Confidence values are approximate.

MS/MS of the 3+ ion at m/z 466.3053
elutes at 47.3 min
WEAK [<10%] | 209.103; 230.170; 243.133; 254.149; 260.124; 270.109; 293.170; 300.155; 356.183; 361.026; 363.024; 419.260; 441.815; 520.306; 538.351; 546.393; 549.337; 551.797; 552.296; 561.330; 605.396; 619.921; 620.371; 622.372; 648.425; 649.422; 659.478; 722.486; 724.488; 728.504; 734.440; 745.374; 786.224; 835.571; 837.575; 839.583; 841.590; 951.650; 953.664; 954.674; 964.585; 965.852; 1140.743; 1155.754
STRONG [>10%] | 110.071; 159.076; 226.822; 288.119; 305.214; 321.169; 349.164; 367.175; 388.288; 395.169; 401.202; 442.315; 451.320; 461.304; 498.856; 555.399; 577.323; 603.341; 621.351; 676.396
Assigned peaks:
159.076	b2
243.133	EL internal
260.124	a3
270.109	b3-18
288.119	b3
300.155	GEL internal
305.214	tag ion
401.202	b4
442.315	y2^2+
451.320	y1
498.856	y3^2+
546.393	LK(+304.21) internal
555.399	y4^2+
619.921	y5^2+
648.425	y6^2+
659.478	LLK(+304.21) internal
Putative peptide: TGELLK(+304.21)K(+304.21)
Assignment confidence: 0.50
Other possibilities: TGEILK(+304.21)K(+304.21) [0.50]
Leucine and isoleucine cannot be told apart here.

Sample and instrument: Digested with trypsin. Analysis was carried out on Orbitrap Fusion Lumos.